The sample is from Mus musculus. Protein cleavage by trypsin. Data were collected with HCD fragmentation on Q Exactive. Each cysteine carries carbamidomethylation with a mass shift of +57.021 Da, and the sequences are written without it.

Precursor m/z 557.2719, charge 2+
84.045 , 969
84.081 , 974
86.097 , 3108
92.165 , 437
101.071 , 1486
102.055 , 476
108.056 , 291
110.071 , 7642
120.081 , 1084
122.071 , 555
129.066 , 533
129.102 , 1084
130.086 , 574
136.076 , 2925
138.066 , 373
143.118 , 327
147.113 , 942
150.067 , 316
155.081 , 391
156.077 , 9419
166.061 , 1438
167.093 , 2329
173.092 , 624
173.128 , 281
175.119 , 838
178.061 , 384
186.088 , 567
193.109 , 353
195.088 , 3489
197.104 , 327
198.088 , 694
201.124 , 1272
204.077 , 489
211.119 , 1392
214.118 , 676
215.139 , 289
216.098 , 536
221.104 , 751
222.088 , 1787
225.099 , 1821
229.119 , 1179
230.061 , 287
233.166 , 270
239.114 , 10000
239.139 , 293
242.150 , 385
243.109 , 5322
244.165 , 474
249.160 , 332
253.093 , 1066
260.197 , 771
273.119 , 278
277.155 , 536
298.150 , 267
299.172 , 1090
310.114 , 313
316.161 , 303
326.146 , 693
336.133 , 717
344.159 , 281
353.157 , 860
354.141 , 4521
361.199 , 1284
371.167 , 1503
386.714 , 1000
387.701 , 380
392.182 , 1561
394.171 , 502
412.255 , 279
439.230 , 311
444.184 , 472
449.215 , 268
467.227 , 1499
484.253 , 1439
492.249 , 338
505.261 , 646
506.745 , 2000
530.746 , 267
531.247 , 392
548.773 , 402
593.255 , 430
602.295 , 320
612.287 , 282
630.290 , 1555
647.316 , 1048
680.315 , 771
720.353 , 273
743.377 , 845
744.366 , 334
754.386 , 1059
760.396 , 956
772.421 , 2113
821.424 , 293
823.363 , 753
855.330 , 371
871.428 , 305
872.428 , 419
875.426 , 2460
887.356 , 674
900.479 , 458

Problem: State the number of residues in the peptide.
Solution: 9 residues long.

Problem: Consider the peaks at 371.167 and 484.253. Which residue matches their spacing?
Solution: Observed difference: 113.086. Matching residue: leucine or isoleucine (L/I). Residue mass: 113.084.

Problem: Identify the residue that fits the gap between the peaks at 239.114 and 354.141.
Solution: The gap comes to 115.027. The residue that fits is aspartate (D), residue mass 115.027.

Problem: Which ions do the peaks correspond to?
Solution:
y1 156.077
y2 243.109
y3 371.167
y4 484.253
y5 647.316
y6 760.396
y7 875.426
y8++ 506.745
b2 239.114
b3 354.141
b4 467.227
b5 630.290
b6 743.377
b7 871.428
y1-H2O 138.066
y2-H2O 225.099
y3-H2O 353.157
b2-H2O 221.104
b3-H2O 336.133
b4-H2O 449.215
a2 211.119
a3 326.146
a4 439.230
a5 602.295
int(QS-H2O) 198.088
int(DL-CO) 201.124
int(QS) 216.098
int(DL) 229.119
int(IQ) 242.150
int(LY-CO) 249.160
int(HD) 253.093
int(LY) 277.155
int(DLY) 392.182
int(YIQS) 492.249
imm. Q-NH3 84.045
imm. L/I 86.097
imm. Q 101.071
imm. H 110.071
imm. Y 136.076

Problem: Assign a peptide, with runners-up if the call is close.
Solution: THDLYIQSH [almost certain]

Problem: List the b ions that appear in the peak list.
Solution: b2, b3, b4, b5, b6 and b7.

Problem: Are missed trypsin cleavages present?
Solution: Zero.

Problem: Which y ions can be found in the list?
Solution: y1, y2, y3, y4, y5, y6, y7 and y8.

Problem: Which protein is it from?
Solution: Guanine deaminase (Gda, Q9R111), residues 232 to 240.